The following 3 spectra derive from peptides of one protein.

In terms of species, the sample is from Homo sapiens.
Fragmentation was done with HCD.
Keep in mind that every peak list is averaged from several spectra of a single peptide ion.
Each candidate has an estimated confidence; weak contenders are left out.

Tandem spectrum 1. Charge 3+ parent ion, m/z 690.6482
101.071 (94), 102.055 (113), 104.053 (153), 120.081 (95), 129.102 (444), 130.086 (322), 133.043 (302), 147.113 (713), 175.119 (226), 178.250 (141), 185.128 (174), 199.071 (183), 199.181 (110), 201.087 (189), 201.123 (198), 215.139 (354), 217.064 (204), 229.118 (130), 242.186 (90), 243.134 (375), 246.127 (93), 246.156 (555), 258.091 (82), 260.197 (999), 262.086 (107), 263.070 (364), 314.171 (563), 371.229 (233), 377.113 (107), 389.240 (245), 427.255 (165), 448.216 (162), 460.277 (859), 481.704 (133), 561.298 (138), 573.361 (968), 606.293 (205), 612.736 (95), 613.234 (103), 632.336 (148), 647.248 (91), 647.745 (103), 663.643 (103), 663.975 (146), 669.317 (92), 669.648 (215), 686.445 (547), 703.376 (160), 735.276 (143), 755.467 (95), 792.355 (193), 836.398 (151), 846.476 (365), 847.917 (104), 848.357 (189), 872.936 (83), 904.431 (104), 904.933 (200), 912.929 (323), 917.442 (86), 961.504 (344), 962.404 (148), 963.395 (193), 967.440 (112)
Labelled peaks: 147.113 is y1 | 260.197 is y2 | 389.240 is y3 | 460.277 is y4 | 573.361 is y5 | 686.445 is y6 | 846.476 is y7 | 961.504 is y8 | 904.431 is y15++ | 263.070 is b2 | 377.113 is b3 | 735.276 is b6 | 848.357 is b7 | 962.404 is b8 | 481.704 is b8++ | 612.736 is b10++ | 129.102 is y1-H2O | 130.086 is y1-NH3 | 242.186 is y2-H2O | 371.229 is y3-H2O | 199.071 is b2-CH4SO | 669.317 is p-CH4SO+++ | 185.128 is int(IA) | 201.087 is int(AE) | 201.123 is int(DL-CO) | 215.139 is int(EI-CO) | 229.118 is int(DL) | 243.134 is int(EI) | 262.086 is int(NM[Oxidation]) | 314.171 is int(IAE) | 427.255 is int(IIAE) | 102.055 is imm(E) | 104.053 is imm(M) | 133.043 is imm(C(cam)) | 613.234 is b10++ isotope | 669.648 is p-CH4SO+++ isotope | 904.933 is y15++ isotope
Peptide call: M[Oxidation]DNSRDLNM[Oxidation]DC[Carbamidomethyl]IIAEIK (99%)

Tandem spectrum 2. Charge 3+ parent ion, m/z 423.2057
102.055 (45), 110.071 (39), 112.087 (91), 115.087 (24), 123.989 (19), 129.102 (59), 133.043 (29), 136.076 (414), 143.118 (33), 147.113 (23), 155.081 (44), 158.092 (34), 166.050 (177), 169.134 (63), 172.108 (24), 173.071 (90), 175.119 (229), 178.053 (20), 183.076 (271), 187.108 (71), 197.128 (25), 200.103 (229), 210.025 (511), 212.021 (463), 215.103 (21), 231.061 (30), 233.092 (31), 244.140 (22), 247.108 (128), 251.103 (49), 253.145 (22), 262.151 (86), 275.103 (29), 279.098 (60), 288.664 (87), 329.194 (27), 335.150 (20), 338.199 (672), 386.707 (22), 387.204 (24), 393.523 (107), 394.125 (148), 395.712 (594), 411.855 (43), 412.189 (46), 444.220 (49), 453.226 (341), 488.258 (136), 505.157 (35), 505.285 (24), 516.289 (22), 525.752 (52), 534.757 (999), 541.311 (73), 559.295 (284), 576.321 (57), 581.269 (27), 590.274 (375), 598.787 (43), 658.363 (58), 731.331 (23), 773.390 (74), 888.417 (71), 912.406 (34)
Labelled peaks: 175.119 is y1 | 262.151 is y2 | 505.285 is y4 | 253.145 is y4++ | 576.321 is y5 | 288.664 is y5++ | 338.199 is y6++ | 395.712 is y7++ | 453.226 is y8++ | 534.757 is y9++ | 598.787 is y10++ | 200.103 is b2 | 158.092 is y1-NH3 | 244.140 is y2-H2O | 488.258 is y4-NH3 | 559.295 is y5-NH3 | 658.363 is y6-NH3 | 329.194 is y6-H2O++ | 773.390 is y7-NH3 | 386.707 is y7-H2O++ | 888.417 is y8-NH3 | 444.220 is y8-H2O++ | 525.752 is y9-H2O++ | 590.274 is y10-NH3++ | 183.076 is b2-NH3 | 172.108 is a2 | 187.108 is int(DV-CO) | 215.103 is int(DV) | 231.061 is int(DD) | 251.103 is int(YD-CO) | 279.098 is int(YD) | 394.125 is int(YDD) | 112.087 is imm(R-NH3) | 136.076 is imm(Y)
Peptide call: AQYDDVASRSR (99%)

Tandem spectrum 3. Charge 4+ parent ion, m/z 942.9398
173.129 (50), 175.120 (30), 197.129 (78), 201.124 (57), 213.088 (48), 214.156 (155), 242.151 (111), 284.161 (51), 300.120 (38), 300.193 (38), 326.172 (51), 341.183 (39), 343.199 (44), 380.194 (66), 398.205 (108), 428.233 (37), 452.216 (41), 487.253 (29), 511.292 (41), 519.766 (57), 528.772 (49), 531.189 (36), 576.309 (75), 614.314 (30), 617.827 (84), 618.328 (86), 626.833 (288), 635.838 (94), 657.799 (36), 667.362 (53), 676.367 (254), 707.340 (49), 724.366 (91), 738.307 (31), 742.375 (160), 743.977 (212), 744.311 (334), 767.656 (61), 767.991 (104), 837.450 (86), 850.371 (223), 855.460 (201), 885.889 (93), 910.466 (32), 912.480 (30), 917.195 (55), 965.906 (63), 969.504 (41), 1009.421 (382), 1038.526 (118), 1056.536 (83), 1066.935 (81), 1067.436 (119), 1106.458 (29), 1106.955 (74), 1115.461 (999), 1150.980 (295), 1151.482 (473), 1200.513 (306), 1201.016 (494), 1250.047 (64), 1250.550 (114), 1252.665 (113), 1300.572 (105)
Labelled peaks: 175.120 is y1 | 657.799 is y12++ | 850.371 is y15++ | 885.889 is y16++ | 965.906 is y17++ | 1009.421 is y18++ | 1066.935 is y19++ | 1115.461 is y20++ | 743.977 is y20+++ | 1150.980 is y21++ | 767.656 is y21+++ | 1200.513 is y22++ | 1250.047 is y23++ | 1300.572 is y24++ | 242.151 is b2 | 343.199 is b3 | 487.253 is b5 | 742.375 is b8 | 855.460 is b9 | 912.480 is b10 | 969.504 is b11 | 1056.536 is b12 | 1106.458 is y20-H2O++ | 1106.955 is y20-NH3++ | 326.172 is b3-NH3 | 724.366 is b8-H2O | 837.450 is b9-H2O | 1038.526 is b12-H2O | 1252.665 is b14-H2O | 214.156 is a2 | 173.129 is int(SI-CO) | 201.124 is int(SI) | 213.088 is int(PD) | 300.120 is int(PDS) | 300.193 is int(TVV) | 428.233 is int(PRSS) | 531.189 is int(PDSC[Carbamidomethyl]A) | 744.311 is y20+++ isotope | 767.991 is y21+++ isotope | 1067.436 is y19++ isotope | 1151.482 is y21++ isotope | 1201.016 is y22++ isotope | 1250.550 is y23++ isotope
Peptide call: QITSGPSAIGGSITVVAPDSC[Carbamidomethyl]APC[Carbamidomethyl]QPRSSSFSC[Carbamidomethyl]GSSR (99%)

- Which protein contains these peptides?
  Keratin, type II cuticular Hb5 (KRT85, P78386).

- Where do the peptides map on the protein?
  MDNSRDLNMDCIIAEIK (280-296), AQYDDVASRSR (297-307), QITSGPSAIGGSITVVAPDSCAPCQPRSSSFSCGSSR (466-502).

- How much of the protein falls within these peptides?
  13% of the protein: 65 of 507 residues.